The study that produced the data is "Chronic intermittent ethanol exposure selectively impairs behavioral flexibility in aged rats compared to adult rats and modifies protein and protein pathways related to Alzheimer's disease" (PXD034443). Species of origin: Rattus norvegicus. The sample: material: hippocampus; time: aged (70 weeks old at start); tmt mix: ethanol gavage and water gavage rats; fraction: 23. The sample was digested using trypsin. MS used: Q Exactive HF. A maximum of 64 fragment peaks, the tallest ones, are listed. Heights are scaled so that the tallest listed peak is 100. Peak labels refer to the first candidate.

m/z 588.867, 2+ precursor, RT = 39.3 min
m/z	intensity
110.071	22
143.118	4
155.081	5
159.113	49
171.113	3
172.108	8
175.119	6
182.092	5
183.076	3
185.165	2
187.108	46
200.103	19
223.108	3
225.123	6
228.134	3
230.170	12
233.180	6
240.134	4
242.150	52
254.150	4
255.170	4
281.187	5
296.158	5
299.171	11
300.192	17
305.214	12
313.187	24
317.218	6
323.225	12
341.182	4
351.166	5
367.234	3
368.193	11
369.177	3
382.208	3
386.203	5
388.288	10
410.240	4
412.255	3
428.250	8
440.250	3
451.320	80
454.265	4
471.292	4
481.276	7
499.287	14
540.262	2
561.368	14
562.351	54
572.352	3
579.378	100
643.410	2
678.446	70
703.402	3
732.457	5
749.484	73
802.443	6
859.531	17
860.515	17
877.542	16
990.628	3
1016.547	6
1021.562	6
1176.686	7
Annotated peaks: 451.320 is y1+; 579.378 is y2+; 678.446 is y3+; 749.484 is y4+; 877.542 is y5+; 990.628 is y6+; 187.108 is b2+; 300.192 is b3+; 428.250 is b4+; 499.287 is b5+; 561.368 is y2-H2O+; 562.351 is y2-NH3+; 732.457 is y4-NH3+; 860.515 is y5-NH3+; 410.240 is b4-H2O+; 481.276 is b5-H2O+; 159.113 is a2+; 471.292 is a5+; 143.118 is internal AV-CO; 171.113 is internal AV; 172.108 is internal QA-CO; 200.103 is internal QA; 228.134 is internal VQ; 242.150 is internal IQ; 299.171 is internal QAV; 313.187 is internal IQA; 412.255 is internal VIQA; 305.214 is cleaved tag
Ranked matches: {"SVIQAVQK[TMTpro]": 0.65, "SVLQAVQK[TMTpro]": 0.35}
The sequence fits with Ile and with Leu.